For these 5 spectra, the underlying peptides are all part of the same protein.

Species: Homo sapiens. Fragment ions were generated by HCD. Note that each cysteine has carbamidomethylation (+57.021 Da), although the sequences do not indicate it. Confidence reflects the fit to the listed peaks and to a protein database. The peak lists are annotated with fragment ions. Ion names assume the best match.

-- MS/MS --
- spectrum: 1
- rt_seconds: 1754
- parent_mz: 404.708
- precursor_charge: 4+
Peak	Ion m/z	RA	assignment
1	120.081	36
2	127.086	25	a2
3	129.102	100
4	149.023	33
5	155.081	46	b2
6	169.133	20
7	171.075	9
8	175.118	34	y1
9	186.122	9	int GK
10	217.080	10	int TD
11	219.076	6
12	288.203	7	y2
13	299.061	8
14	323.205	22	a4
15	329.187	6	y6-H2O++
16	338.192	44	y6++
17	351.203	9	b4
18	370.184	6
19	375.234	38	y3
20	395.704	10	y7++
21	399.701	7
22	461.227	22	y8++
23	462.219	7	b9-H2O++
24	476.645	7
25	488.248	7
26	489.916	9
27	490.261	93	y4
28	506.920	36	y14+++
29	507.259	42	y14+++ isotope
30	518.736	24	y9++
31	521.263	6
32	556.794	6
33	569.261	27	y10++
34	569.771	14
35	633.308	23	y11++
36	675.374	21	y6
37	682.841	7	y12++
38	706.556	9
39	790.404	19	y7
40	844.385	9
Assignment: PGPVKTDMDGKDSIR
Certainty: very high
Could also be: -

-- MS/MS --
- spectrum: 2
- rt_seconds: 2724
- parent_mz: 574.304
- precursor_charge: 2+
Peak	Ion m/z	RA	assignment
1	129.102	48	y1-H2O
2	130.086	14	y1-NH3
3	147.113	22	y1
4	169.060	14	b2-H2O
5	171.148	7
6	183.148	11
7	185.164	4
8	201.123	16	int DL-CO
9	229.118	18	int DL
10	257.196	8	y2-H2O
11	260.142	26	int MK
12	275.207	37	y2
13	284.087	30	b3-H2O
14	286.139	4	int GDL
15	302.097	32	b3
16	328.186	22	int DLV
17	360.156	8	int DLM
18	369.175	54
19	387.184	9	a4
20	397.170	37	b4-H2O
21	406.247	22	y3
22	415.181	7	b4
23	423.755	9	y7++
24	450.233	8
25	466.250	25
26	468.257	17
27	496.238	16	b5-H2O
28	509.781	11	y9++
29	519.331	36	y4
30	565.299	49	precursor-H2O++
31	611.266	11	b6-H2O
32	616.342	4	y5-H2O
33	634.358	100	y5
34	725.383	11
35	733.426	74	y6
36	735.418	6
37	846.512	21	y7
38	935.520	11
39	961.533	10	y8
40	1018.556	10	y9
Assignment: EGDLVDLMKK
Certainty: very high
Could also be: -

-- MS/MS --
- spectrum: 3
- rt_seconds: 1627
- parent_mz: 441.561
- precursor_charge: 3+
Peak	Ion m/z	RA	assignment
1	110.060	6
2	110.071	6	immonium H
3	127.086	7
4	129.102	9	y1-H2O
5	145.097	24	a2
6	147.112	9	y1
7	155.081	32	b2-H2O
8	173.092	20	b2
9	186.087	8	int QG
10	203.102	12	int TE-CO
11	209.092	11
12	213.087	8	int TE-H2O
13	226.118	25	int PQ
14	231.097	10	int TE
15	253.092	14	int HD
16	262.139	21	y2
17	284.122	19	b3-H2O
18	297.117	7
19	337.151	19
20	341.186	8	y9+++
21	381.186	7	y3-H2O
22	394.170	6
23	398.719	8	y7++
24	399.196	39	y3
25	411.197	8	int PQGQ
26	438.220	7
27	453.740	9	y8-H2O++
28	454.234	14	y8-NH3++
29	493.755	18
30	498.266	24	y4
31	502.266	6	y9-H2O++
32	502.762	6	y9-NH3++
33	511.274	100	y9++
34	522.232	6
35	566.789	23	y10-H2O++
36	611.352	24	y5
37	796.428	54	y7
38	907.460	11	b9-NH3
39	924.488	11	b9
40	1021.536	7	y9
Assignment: ATEPQGQLVHDK
Certainty: very high
Could also be: -

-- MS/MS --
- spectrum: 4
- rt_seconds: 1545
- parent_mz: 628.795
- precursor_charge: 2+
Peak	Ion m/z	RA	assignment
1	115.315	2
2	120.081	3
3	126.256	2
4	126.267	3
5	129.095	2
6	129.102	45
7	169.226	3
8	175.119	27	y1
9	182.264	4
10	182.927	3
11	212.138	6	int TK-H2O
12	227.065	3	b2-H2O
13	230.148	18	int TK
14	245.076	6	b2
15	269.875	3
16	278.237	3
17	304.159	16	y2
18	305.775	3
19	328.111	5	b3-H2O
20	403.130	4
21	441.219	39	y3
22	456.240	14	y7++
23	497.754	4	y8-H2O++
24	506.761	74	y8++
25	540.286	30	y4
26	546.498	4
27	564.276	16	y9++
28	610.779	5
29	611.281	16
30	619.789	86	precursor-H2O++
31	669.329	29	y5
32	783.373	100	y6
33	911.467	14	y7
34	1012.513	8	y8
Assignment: EDTKNEVHER
Certainty: very high
Could also be: -

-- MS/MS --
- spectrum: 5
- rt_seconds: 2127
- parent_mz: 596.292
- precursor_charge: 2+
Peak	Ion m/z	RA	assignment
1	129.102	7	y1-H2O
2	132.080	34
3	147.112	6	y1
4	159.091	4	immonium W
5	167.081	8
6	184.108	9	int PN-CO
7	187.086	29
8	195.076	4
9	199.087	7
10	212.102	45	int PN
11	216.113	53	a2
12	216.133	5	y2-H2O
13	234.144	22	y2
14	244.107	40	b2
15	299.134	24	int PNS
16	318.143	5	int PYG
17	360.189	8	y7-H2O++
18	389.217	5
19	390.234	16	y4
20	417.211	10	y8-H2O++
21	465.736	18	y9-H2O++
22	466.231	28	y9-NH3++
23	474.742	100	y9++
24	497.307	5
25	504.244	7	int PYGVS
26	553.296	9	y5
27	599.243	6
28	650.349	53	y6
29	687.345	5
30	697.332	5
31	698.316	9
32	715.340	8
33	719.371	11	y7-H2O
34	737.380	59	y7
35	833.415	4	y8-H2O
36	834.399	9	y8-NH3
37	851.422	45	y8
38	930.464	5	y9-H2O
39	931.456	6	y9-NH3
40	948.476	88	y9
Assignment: GWPNSPYGVSK
Certainty: very high
Could also be: -

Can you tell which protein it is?
Carbonyl reductase [NADPH] 3 (CBR3, O75828).

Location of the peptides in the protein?
EGDLVDLMKK (165-174), EDTKNEVHER (177-186), GWPNSPYGVSK (188-198), PGPVKTDMDGKDSIR (228-242), ATEPQGQLVHDK (261-272).

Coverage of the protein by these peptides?
Out of 277 residues, 58; that is 21%.